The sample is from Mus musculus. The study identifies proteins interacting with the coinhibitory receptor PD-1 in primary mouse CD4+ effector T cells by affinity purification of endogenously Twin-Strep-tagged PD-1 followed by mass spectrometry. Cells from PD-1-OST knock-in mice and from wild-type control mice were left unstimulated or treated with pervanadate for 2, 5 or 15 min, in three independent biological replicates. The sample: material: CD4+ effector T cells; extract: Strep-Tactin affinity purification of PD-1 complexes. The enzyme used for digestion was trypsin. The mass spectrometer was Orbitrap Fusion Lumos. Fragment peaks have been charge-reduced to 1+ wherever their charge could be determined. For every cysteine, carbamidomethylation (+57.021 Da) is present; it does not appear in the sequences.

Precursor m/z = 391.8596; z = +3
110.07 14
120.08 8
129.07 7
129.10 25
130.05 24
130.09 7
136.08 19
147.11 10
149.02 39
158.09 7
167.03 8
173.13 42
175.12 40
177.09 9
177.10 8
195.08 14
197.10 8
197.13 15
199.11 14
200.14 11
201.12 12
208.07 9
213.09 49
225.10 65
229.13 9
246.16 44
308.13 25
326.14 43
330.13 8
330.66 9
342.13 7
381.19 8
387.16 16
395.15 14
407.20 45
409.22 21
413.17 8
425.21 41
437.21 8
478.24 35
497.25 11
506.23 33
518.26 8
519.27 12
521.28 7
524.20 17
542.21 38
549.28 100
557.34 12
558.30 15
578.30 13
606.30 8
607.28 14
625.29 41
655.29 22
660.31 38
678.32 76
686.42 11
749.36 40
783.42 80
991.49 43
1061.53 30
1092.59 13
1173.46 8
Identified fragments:
| m/z | ion |
|---|---|
| 175.12 | y1 +R |
| 246.16 | y2 +A |
| 409.22 | y3 +Y |
| 478.24 | y4 +S[-18.0106] |
| 549.28 | y5 +A |
| 678.32 | y6 +E |
| 749.36 | y7 +A |
| 225.10 | b2 +SH |
| 326.14 | b3 +T |
| 425.21 | b4 +V |
| 625.29 | b6 +AE |
| 158.09 | y1-NH3 |
| 229.13 | y2-NH3 |
| 660.31 | y6-H2O |
| 330.66 | y6-H2O^2+ |
| 308.13 | b3-H2O |
| 407.20 | b4-H2O |
| 607.28 | b6-H2O |
| 197.10 | a2 |
| 173.13 | int. TV-CO |
| 201.12 | int. TV |
| 110.07 | Imm-H |
| 136.08 | Imm-Y |
Proposed peptides:
1. SHTVAEAS[-18.0106]YAR, 90%
Monoisotopic mass: 1172.5574 Da; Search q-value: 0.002; Protein: Unconventional myosin-Ig (Myo1g, Q5SUA5); Location: 348-358; Order taken from the database: S1-H2